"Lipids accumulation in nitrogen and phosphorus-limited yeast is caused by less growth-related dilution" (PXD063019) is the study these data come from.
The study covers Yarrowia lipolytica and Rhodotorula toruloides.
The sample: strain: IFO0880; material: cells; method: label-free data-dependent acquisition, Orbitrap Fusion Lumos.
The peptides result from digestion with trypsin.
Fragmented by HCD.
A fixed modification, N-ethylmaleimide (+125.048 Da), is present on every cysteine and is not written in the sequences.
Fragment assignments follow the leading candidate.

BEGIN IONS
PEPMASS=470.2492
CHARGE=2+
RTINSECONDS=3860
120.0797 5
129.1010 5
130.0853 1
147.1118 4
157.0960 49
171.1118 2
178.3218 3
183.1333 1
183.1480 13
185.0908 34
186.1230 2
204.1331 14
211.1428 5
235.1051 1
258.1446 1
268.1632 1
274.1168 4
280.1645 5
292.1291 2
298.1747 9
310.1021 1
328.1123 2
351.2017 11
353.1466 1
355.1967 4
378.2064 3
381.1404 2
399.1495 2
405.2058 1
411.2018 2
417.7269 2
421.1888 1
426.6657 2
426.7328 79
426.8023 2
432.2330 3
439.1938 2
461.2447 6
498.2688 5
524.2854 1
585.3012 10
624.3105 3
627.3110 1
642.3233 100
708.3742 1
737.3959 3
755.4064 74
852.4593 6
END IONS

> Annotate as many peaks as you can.
imm. F 120.0797
y_1-H2O+ 129.1010
y_1-NH3+ 130.0853
y_1+ 147.1118
a_2+ 157.0960
internal LG 171.1118
internal PL-CO 183.1480
b_2+ 185.0908
y_2-H2O+ 186.1230
y_2+ 204.1331
internal PL 211.1428
internal SF 235.1051
internal LGS 258.1446
internal PLG 268.1632
internal GSF-H2O 274.1168
b_3-H2O+ 280.1645
internal GSF 292.1291
b_3+ 298.1747
y_3+ 351.2017
b_4+ 355.1967
y_7++ 378.2064
y_8-H2O++ 417.7269
y_8++ 426.7328
internal GSFF 439.1938
precursor-H2O++ 461.2447
y_4+ 498.2688
y_5+ 585.3012
y_6-H2O+ 624.3105
y_6+ 642.3233
y_7-H2O+ 737.3959
y_7+ 755.4064
y_8+ 852.4593

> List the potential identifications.
  SPLGSFFGK (99%)

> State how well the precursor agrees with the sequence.
Calculation gives m/z 470.2504, hence an error of -2.5 ppm.

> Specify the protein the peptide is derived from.
BY PROTMAP: gi|342319036|gb|EGU10988.1| Proteophosphoglycan ppg4 [Rhodotorula glutinis ATCC 204091] (FGENESH: predicted gene_14.71, A0A0K3CQA3, Rhodotorula toruloides), residues 1257 to 1265; number of other genes with the same peptide: 2.

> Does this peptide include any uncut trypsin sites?
None were missed.